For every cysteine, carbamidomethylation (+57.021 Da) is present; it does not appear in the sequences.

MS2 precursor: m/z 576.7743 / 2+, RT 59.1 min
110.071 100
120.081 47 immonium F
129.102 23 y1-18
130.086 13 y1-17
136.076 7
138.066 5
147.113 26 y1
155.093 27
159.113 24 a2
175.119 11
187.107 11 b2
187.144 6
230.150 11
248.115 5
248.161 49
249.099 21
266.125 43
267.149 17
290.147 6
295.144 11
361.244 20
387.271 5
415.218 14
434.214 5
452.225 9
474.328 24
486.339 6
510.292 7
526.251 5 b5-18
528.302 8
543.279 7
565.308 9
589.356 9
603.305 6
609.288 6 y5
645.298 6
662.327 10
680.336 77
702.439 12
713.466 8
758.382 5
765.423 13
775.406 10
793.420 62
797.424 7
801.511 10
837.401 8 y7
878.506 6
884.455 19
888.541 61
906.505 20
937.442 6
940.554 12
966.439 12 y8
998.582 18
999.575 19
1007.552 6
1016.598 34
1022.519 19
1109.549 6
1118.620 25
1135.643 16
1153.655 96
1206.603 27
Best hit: SVEDLADEFK
Confidence: 90%
Modified residues: none
Elemental formula: C50H77N11O20
Monoisotopic mass: 1151.5346 Da
Explained intensity: 14%
Backbone bonds with an ion: 4 of 9
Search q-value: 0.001
Order not fixed by the main ion series: S1-V2, D4-L5, A6-F9
Probably co-isolated: HQSVLDILTK, charge 2, m/z 577.33; its peaks: 248.161 (y2), 266.125 (b2), 361.244 (y3), 452.225 (b4), 474.328 (y4), 565.308 (b5), 589.356 (y5), 680.336 (b6), 702.439 (y6), 793.420 (b7), 801.511 (y7), 888.541 (y8), 906.505 (b8), 1007.552 (b9), 1016.598 (y9)

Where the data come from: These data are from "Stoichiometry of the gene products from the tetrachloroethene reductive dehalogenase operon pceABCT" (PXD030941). Cell-free extracts and soluble and membrane fractions from cultures grown on H2 with tetrachloroethene were analysed by discovery shotgun proteomics. These runs guided peptide selection for a targeted, heavy-peptide quantification. The protease used was trypsin. The mass spectrometer was Orbitrap Exploris 480.